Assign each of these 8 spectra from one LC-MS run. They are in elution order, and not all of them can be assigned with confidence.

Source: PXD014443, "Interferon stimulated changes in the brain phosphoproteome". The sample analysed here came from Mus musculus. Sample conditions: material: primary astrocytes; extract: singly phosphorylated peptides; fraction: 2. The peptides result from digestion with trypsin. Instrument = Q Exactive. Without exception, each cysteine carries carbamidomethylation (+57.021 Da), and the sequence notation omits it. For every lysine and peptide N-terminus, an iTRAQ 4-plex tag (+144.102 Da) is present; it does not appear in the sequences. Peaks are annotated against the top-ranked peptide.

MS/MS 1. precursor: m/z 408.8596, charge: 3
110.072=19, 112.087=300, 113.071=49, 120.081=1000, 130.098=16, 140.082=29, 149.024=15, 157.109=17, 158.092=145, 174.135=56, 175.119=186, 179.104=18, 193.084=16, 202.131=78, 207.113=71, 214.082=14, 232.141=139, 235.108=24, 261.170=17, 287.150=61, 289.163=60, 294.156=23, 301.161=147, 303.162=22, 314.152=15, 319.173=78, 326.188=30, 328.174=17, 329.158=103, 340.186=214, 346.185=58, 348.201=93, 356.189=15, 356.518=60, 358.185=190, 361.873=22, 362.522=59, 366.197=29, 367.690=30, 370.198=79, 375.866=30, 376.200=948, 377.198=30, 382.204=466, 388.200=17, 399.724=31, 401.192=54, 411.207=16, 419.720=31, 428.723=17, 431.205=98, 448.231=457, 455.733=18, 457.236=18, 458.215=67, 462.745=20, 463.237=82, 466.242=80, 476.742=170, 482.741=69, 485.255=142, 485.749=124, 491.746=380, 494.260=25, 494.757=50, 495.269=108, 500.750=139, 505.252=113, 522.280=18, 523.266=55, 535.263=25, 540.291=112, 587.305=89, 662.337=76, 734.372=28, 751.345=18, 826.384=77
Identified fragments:
175.119 → y_1 +R
232.141 → y_2 +G
202.131 → b_1 +G
289.163 → b_2 +S
523.266 → b_4 +SF
340.186 → b_5^2 +R
157.109 → y_1-18
158.092 → y_1-17
301.161 → y_3-98
448.231 → y_4-98
419.720 → y_7-98^2
463.237 → y_8-98^2
358.185 → b_3-18
505.252 → b_4-18
662.337 → b_5-17
476.742 → b_8-98^2
174.135 → a_1
261.170 → a_2
348.201 → a_3
495.269 → a_4
207.113 → int(SF-28)
235.108 → int(SF)
112.087 → immonium R-17
120.081 → immonium F
Possible peptides:
#1 GSSFRFS(+79.97)GR, probability 99%
Share of listed intensity explained: 48%; Protein: FERM, ARHGEF and pleckstrin domain-containing protein 1 (Farp1, F8VPU2)

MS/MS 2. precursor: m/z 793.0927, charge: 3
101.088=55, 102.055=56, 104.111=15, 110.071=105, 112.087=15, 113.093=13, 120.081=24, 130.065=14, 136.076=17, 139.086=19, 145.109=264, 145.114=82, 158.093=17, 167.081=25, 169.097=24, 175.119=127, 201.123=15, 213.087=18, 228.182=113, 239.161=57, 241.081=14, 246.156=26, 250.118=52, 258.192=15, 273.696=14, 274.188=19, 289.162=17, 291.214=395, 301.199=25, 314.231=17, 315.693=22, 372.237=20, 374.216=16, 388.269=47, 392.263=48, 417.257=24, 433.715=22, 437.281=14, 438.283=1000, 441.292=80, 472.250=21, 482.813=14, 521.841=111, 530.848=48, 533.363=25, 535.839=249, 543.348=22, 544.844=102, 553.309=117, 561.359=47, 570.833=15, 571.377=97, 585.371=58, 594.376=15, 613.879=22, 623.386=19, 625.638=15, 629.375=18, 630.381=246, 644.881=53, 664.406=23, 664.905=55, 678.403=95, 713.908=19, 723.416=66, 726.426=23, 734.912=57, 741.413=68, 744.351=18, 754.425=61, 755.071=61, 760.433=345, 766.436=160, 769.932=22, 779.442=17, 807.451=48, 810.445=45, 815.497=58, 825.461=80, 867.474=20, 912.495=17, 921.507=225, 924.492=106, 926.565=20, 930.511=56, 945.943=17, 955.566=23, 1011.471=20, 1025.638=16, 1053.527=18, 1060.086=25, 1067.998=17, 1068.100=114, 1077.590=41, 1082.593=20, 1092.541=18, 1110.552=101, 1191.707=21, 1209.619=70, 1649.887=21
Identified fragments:
291.214 → y_1 +K
438.283 → y_2 +F
553.309 → y_3 +D
723.416 → y_5 +GI
810.445 → y_6 +S
867.474 → y_7 +G
924.492 → y_8 +G
1053.527 → y_9 +E
1110.552 → y_10 +G
1209.619 → y_11 +V
741.413 → y_12^2 +K
1649.887 → y_14 +PA
825.461 → y_14^2
289.162 → b_2 +GS
561.359 → b_3 +K
274.188 → y_1-17
1092.541 → y_10-18
543.348 → b_3-18
630.381 → b_4-98
315.693 → b_4-98^2
535.839 → b_7-98^2
585.371 → b_8-98^2
613.879 → b_9-98^2
678.403 → b_10-98^2
807.451 → b_14-98^2
921.507 → b_16-98^2
533.363 → a_3
760.433 → parent-98^3
169.097 → int(PA)
441.292 → int(PAK)
726.426 → int(PAKVGE)
102.055 → immonium E
120.081 → immonium F
145.109 → whole tag
Possible peptides:
#1 GSKS(+79.97)PAKVGEGGSGIDFK, probability 99%
Share of listed intensity explained: 61%; Protein: E3 ubiquitin-protein ligase HUWE1 (Huwe1, Q7TMY8)

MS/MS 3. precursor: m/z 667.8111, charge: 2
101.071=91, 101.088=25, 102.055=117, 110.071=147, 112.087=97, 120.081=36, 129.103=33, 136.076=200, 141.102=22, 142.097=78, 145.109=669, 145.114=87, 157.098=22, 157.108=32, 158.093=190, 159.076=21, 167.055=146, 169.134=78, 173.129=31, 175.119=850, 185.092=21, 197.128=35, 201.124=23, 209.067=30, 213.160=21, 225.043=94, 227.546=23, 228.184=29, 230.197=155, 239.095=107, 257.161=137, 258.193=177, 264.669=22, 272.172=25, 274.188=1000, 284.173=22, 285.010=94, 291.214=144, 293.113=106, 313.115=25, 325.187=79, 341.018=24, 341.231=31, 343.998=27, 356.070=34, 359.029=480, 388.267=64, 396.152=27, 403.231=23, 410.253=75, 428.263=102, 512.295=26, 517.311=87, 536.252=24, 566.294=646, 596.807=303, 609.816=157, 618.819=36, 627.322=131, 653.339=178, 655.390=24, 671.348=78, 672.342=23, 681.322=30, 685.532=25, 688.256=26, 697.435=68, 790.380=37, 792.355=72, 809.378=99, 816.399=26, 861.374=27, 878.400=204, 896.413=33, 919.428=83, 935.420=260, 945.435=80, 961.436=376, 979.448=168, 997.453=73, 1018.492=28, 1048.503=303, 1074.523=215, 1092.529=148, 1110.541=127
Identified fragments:
175.119 → y_1 +R
274.188 → y_2 +V
403.231 → y_3 +E
566.294 → y_4 +Y
681.322 → y_5 +D
809.378 → y_6 +Q
258.193 → b_1 +L
157.108 → y_1-18
158.093 → y_1-17
257.161 → y_2-17
792.355 → y_6-17
878.400 → y_7-98
979.448 → y_8-98
341.231 → b_2-18
428.263 → b_3-98
671.348 → b_5-98
230.197 → a_1
618.819 → parent-98^2
293.113 → int(YE)
101.071 → immonium Q
102.055 → immonium E
112.087 → immonium R-17
136.076 → immonium Y
145.109 → whole tag
Possible peptides:
#1 LTS(+79.97)QDYEVR, probability 55%
#2 LT(+79.97)SQDYEVR, probability 45%
Too few site-determining ions to place the modification firmly.
Protein: Chromodomain-helicase-DNA-binding protein 8 (Chd8, Q09XV5)

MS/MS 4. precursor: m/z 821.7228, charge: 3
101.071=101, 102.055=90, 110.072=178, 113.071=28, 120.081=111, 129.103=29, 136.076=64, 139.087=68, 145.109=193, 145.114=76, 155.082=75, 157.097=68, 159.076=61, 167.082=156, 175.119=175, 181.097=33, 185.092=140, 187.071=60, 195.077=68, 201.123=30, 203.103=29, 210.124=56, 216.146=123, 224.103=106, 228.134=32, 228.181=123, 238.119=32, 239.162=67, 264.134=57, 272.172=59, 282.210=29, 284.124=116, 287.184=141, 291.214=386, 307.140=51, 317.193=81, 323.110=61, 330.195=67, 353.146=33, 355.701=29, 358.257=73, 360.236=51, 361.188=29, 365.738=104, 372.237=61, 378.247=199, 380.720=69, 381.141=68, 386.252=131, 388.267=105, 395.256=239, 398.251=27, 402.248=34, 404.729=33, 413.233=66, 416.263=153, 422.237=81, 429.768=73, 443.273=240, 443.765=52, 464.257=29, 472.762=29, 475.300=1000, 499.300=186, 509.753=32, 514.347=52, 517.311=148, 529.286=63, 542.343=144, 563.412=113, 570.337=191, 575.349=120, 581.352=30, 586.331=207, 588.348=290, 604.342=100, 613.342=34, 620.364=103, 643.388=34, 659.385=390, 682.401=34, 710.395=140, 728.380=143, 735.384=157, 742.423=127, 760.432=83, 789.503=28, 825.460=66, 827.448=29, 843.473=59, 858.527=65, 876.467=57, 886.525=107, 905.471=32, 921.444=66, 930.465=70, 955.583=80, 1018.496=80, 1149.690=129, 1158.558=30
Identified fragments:
291.214 → y_1 +K
378.247 → y_2 +S
475.300 → y_3 +P
604.342 → y_4 +E
735.384 → y_5 +M
921.444 → y_7 +GE
1018.496 → y_8 +P
509.753 → y_8^2
216.146 → b_1 +A
317.193 → b_2 +T
416.263 → b_3 +V
517.311 → b_4 +T
588.348 → b_5 +A
659.385 → b_6 +A
760.432 → b_7 +T
360.236 → y_2-18
586.331 → y_4-18
1158.558 → y_10-18
398.251 → b_3-18
499.300 → b_4-18
570.337 → b_5-18
742.423 → b_7-18
843.473 → b_8-98
388.267 → a_3
155.082 → int(PG)
157.097 → int(SP-28)
159.076 → int(TG)
167.082 → int(SP-18)
185.092 → int(SP)
187.071 → int(GE)
201.123 → int(TV)
203.103 → int(TT)
284.124 → int(PGE)
102.055 → immonium E
145.109 → whole tag
Possible peptides:
#1 ATVTAATT(+79.97)TTGSASPGEMEPSK, probability 70%
#2 ATVTAATTTTGSAS(+79.97)PGEMEPSK, probability 10%
#3 ATVTAATTT(+79.97)TGSASPGEMEPSK, probability 10%
Too few site-determining ions to place the modification firmly.
Protein: Lysine-specific histone demethylase 1B (Kdm1b, Q8CIG3)

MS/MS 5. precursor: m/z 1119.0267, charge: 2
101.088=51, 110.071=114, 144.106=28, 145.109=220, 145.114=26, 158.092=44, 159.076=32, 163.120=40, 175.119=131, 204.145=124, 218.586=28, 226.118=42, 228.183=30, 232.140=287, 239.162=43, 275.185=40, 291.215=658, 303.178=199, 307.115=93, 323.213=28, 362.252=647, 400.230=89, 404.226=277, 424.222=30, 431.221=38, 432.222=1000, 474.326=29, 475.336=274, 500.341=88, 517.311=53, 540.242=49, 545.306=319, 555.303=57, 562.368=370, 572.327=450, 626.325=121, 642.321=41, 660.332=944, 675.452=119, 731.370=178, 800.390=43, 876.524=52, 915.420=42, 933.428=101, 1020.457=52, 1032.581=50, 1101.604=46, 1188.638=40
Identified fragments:
291.215 → y_1 +K
362.252 → y_2 +A
475.336 → y_3 +L
562.368 → y_4 +S
675.452 → y_5 +L
876.524 → y_7 +SN
232.140 → b_1 +S
303.178 → b_2 +A
432.222 → b_3 +E
545.306 → b_4 +L
660.332 → b_5 +D
731.370 → b_6 +A
933.428 → b_8 +SD
1020.457 → b_9 +S
1032.581 → y_9-98
642.321 → b_5-18
800.390 → b_7-18
915.420 → b_8-18
204.145 → a_1
275.185 → a_2
404.226 → a_3
517.311 → a_4
159.076 → int(AS)
145.109 → whole tag
Possible peptides:
#1 SAELDASDSSS(+79.97)SSNLSLAK, probability 45%
#2 SAELDASDSSSS(+79.97)SNLSLAK, probability 40%
#3 SAELDASDSS(+79.97)SSSNLSLAK, probability 10%
Too few site-determining ions to place the modification firmly.
Protein: MAP/microtubule affinity-regulating kinase 3 (Mark3, Q03141)

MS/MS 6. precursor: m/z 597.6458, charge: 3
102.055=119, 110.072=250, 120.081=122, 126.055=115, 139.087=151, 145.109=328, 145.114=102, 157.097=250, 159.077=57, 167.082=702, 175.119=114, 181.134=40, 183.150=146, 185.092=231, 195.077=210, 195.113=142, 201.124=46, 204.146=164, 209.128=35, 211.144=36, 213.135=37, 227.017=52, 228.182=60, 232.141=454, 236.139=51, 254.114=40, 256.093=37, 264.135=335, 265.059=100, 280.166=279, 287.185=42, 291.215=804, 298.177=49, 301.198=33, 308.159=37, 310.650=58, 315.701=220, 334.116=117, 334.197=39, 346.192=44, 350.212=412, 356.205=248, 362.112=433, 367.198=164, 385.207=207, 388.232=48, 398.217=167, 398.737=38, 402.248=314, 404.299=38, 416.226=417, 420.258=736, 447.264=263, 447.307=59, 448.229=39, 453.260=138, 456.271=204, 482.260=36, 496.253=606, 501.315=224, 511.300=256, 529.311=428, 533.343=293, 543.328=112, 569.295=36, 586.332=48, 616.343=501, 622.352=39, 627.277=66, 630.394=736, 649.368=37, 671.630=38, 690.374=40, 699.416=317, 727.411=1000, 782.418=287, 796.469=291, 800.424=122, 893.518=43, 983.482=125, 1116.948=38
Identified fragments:
291.215 → y_1 +K
420.258 → y_2 +E
533.343 → y_3 +I
630.394 → y_4 +P
315.701 → y_4^2
496.253 → y_7^2 +PPS(+79.97)
232.141 → b_1 +S
416.226 → b_3 +PS
529.311 → b_4 +L
616.343 → b_5 +S
800.424 → b_7 +PS
402.248 → y_2-18
699.416 → y_5-98
350.212 → y_5-98^2
796.469 → y_6-98
398.737 → y_6-98^2
893.518 → y_7-98
447.264 → y_7-98^2
398.217 → b_3-18
511.300 → b_4-18
782.418 → b_7-18
204.146 → a_1
301.198 → a_2
388.232 → a_3
501.315 → a_4
157.097 → int(PS-28)
167.082 → int(PS-18)
183.150 → int(PI-28)
185.092 → int(PS)
195.113 → int(PP)
201.124 → int(SL)
211.144 → int(PI)
265.059 → int(PS(+79.97))
280.166 → int(PSL-18)
298.177 → int(PSL)
362.112 → int(PPS(+79.97))
385.207 → int(PSLS)
482.260 → int(PSLSP)
569.295 → int(PSLSPS)
102.055 → immonium E
145.109 → whole tag
Possible peptides:
#1 SPSLSPSPPS(+79.97)PIEK, probability 99%
Share of listed intensity explained: 71%; Protein: Microtubule-associated protein 1B (Map1b, P14873)

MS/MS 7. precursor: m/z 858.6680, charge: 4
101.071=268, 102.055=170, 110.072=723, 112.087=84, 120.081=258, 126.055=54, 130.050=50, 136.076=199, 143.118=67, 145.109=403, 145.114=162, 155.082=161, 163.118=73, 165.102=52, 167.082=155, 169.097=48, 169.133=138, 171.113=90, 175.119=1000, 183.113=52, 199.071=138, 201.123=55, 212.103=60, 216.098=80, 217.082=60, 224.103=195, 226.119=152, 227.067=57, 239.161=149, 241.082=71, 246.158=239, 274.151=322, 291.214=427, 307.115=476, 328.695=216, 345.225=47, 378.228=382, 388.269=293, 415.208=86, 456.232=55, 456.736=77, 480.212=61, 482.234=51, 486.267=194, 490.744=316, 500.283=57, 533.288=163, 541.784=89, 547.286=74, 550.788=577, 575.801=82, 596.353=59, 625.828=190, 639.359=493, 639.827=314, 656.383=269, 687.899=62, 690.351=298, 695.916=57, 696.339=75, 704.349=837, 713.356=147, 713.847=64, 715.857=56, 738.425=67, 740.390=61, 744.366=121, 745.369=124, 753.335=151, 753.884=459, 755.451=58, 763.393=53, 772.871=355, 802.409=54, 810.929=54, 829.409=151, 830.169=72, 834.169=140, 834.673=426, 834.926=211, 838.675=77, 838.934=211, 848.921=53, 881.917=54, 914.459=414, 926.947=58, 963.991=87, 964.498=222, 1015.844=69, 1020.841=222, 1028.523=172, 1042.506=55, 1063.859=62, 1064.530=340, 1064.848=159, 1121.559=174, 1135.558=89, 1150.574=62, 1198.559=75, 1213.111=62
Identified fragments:
175.119 → y_1 +R
656.383 → y_5
328.695 → y_5^2
755.451 → y_6 +V
378.228 → y_6^2
486.267 → y_8^2 +SE
550.788 → y_9^2 +E
715.857 → y_12^2 +SQD
744.366 → y_13^2 +G
772.871 → y_14^2 +G
829.409 → y_15^2 +I
914.459 → y_17^2 +IG
963.991 → y_18^2 +V
1028.523 → y_19^2 +E
274.151 → b_1 +E
456.232 → b_6^2
753.335 → b_11^2
639.359 → y_5-17
738.425 → y_6-17
541.784 → y_9-18^2
1198.559 → y_10-17
848.921 → y_16-18^2
490.744 → b_7-98^2
547.286 → b_8-98^2
1150.574 → b_9-98
575.801 → b_9-98^2
639.827 → b_10-98^2
704.349 → b_11-98^2
753.884 → b_12-98^2
838.934 → b_14-98^2
246.158 → a_1
834.169 → parent-98^4
143.118 → int(LG-28)
171.113 → int(LG)
199.071 → int(ES-18)
216.098 → int(SQ)
217.082 → int(ES)
101.071 → immonium Q
102.055 → immonium E
110.072 → immonium H
112.087 → immonium R-17
145.109 → whole tag
Possible peptides:
#1 EWASRHS(+79.97)LGQEVIGIGGSQDESEVPVRER, probability 70%
#2 EWAS(+79.97)RHSLGQEVIGIGGSQDESEVPVRER, probability 25%
Too few site-determining ions to place the modification firmly.
Protein: 182 kDa tankyrase-1-binding protein (Tnks1bp1, P58871)

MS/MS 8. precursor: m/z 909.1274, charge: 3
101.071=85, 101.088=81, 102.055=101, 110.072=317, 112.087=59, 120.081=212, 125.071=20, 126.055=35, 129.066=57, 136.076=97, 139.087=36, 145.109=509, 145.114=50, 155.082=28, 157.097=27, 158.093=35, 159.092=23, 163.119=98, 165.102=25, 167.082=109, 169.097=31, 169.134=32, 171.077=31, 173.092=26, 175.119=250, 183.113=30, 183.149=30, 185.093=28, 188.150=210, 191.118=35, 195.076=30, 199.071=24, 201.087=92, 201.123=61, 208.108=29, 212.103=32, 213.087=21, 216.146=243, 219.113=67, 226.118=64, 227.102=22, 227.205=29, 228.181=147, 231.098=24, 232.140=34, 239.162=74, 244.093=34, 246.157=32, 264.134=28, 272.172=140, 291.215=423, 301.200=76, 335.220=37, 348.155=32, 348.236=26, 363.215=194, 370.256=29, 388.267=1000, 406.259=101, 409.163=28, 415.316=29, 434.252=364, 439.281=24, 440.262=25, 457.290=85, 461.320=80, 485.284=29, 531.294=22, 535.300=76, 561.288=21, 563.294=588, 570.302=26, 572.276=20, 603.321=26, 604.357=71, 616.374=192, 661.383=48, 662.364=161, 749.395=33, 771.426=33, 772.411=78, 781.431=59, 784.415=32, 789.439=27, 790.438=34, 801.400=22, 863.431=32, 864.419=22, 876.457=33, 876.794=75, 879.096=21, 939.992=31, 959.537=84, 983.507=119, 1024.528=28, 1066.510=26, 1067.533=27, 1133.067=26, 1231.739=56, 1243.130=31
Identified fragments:
291.215 → y_1 +K
388.267 → y_2 +P
216.146 → b_1 +A
363.215 → b_2 +F
434.252 → b_3 +A
563.294 → b_4 +E
662.364 → b_5 +V
749.395 → b_6 +S
1066.510 → b_9 +STE
863.431 → b_14^2
370.256 → y_2-18
457.290 → y_3-98
604.357 → y_4-98
661.383 → y_5-98
789.439 → y_6-98
959.537 → y_8-98
1231.739 → y_9-98
616.374 → y_9-98^2
781.431 → y_12-98^2
939.992 → y_15-98^2
983.507 → y_16-98^2
188.150 → a_1
335.220 → a_2
406.259 → a_3
535.300 → a_4
876.457 → parent-98^3
173.092 → int(AE-28)
191.118 → int(FA-28)
201.087 → int(AE)
213.087 → int(TE-18)
219.113 → int(FA)
231.098 → int(TE)
348.155 → int(FAE)
603.321 → int(TNDK)
101.071 → immonium Q
102.055 → immonium E
120.081 → immonium F
145.109 → whole tag
876.794 → parent-98^3+i
Possible peptides:
#1 AFAEVSSTETNDKGLQGFS(+79.97)PK, probability 90%
Share of listed intensity explained: 65%; Protein: Kinesin-like protein KIF15 (Kif15, Q6P9L6)